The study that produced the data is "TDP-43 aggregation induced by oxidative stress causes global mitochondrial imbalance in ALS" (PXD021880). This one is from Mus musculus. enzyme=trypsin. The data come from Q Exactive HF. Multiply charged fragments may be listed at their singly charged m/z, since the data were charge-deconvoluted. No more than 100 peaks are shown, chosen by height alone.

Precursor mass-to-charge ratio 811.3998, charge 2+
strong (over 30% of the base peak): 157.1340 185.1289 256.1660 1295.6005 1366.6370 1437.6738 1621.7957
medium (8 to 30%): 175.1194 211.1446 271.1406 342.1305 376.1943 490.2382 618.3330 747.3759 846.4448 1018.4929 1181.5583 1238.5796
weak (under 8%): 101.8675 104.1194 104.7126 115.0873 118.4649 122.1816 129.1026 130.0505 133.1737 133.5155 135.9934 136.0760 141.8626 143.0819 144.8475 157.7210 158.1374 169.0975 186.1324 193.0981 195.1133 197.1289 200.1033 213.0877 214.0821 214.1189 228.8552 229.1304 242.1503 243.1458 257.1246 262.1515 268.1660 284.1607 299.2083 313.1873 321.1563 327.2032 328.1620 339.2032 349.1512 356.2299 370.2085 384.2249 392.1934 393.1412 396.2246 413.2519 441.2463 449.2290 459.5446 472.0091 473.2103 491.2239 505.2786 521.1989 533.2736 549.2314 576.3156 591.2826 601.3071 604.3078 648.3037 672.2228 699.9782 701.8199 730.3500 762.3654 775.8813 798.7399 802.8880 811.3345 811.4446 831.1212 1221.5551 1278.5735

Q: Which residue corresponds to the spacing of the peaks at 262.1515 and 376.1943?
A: The interval measures 114.0428 and matches asparagine (N), residue mass 114.0429.

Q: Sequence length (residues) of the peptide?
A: It has 15 residues.

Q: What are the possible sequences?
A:
1. ALAAGGYD(+57.02)VEKNNSR	90%

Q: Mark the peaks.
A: 175.1194 is y1; 262.1515 is y2; 376.1943 is y3; 490.2382 is y4; 618.3330 is y5; 747.3759 is y6; 846.4448 is y7; 1018.4929 is y8; 1181.5583 is y9; 591.2826 is y9++; 1238.5796 is y10; 1295.6005 is y11; 648.3037 is y11++; 1366.6370 is y12; 1437.6738 is y13; 775.8813 is y14++; 185.1289 is b2; 256.1660 is b3; 327.2032 is b4; 384.2249 is b5; 441.2463 is b6; 604.3078 is b7; 473.2103 is y4-NH3; 601.3071 is y5-NH3; 730.3500 is y6-NH3; 1221.5551 is y10-NH3; 1278.5735 is y11-NH3; 157.1340 is a2; 299.2083 is a4; 356.2299 is a5; 413.2519 is a6; 576.3156 is a7; 802.8880 is parent-NH3++; 1621.7957 is parent; 115.0873 is internal AA-CO; 143.0819 is internal AA; 200.1033 is internal AAG; 243.1458 is internal KN; 257.1246 is internal AAGG; 313.1873 is internal LAAG; 349.1512 is internal AGGY; 393.1412 is internal GYD(+57.02); 136.0760 is imm Y; 158.1374 is a2 13C; 186.1324 is b2 13C